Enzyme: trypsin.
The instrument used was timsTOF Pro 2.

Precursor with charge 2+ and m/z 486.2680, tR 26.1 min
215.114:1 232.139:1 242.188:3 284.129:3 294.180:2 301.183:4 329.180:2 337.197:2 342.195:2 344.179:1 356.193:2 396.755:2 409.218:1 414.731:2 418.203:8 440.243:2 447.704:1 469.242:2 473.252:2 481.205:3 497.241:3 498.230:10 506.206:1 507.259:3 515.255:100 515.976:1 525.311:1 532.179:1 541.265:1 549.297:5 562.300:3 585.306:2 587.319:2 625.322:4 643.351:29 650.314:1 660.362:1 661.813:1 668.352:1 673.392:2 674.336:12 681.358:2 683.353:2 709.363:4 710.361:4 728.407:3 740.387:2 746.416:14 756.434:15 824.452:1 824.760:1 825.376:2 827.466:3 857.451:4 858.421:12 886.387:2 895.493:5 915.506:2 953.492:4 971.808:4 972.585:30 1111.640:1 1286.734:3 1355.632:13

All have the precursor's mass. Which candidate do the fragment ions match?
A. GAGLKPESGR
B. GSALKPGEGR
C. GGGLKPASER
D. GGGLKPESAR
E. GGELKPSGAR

Option B. Number of matched b and y ions: 2 for A, 8 for B, 0 for C, 0 for D and 0 for E.

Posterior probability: 99%
Peak identities:
y2 232.139
y4 418.203
y5 515.255
y6 643.351
y7 756.434
y8 827.466
b4 329.180
b8 740.387
y2-NH3 215.114
y5-H2O 497.241
y5-NH3 498.230
b5-NH3 440.243
a4 301.183